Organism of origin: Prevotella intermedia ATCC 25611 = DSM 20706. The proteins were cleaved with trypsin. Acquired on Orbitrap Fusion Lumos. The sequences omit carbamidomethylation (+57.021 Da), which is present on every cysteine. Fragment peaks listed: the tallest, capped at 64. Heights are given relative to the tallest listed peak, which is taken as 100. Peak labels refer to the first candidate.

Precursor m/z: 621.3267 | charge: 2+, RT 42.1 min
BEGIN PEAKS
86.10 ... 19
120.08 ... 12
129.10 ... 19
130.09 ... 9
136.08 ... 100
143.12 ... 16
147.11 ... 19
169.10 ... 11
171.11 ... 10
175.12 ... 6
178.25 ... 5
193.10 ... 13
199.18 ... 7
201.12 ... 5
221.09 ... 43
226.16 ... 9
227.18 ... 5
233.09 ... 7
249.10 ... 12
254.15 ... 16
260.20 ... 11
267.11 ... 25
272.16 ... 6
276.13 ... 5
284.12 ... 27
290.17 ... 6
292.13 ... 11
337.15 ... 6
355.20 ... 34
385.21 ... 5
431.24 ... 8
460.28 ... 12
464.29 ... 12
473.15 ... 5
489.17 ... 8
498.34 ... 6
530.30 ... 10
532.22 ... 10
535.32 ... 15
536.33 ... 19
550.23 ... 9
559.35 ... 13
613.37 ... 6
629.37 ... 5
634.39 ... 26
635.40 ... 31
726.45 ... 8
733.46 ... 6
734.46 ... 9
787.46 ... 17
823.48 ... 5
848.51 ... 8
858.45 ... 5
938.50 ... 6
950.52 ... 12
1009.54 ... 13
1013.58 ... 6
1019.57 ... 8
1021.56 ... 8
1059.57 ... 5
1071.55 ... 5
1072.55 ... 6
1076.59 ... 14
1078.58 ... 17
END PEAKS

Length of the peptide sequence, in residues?
Residue count: 11.

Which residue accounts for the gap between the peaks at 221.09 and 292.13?
Observed difference: 71.04. Matching residue: alanine (A). Residue mass: 71.04.

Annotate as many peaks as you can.
L/I immonium: 86.10
y1-H2O+: 129.10
y1-NH3+: 130.09
Y immonium: 136.08
y1+: 147.11
a2+: 193.10
b2+: 221.09
y2-H2O+: 272.16
y2+: 290.17
b3+: 292.13
int DIVG: 385.21
y4+: 460.28
y5+: 559.35
y7+: 787.46
y8+: 950.52
y9+: 1021.56
y10+: 1078.58

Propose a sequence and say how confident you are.
YGAYDIVGIE[+14.0157]K
Posterior probability: 0.90
Lower-ranked matches: none

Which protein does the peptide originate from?
DNA-binding protein (CTM46_10775, A0A2D3LN30), residues 319 to 329 (shared; other genes: 13).